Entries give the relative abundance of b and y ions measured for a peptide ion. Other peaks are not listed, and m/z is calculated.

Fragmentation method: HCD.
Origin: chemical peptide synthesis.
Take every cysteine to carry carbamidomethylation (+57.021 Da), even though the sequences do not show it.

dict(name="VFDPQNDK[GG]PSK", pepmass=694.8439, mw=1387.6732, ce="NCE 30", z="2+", x=np.array([1289.612,1142.544,1058.490,1027.517,930.464,816.352,802.405,688.362,645.310,573.336,571.775,514.262,465.736,362.171,331.198,247.144,234.145,147.113]), abundance=np.array([30,260,20,660,80,20,200,60,30,150,180,1000,20,180,260,130,20,50]), label=["y10","y9","b8","y8","y7","b7","y6","y5","y10++","y4","y9++","y8++","y7++","b3","y3","b2","y2","y1"])

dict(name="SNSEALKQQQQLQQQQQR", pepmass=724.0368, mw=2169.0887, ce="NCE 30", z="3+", x=np.array([1440.730,1312.672,1242.607,1184.613,1114.549,1056.554,986.490,941.498,928.496,858.432,815.412,806.408,784.916,730.373,720.869,687.353,621.807,592.810,559.295,557.778,528.781,493.749,464.752,431.236,429.719,408.210,303.178,280.151,175.119]), abundance=np.array([60,120,30,170,80,360,80,30,630,90,1000,30,50,210,70,790,60,50,490,40,30,30,60,320,20,50,230,20,210]), label=["y11","y10","b11","y9","b10","y8","b9","y15++","y7","b8","y6","b14++","y12++","b7","y11++","y5","b11++","y9++","y4","b10++","y8++","b9++","y7++","y3","b8++","y6++","y2","y4++","y1"])

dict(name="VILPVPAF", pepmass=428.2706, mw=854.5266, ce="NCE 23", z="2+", x=np.array([690.455,643.381,619.418,522.365,423.297,334.176,326.244,237.123,213.160,166.086]), abundance=np.array([300,280,90,570,150,710,240,170,270,1000]), label=["b7","y6","b6","b5","b4","y3","b3","y2","b2","y1"])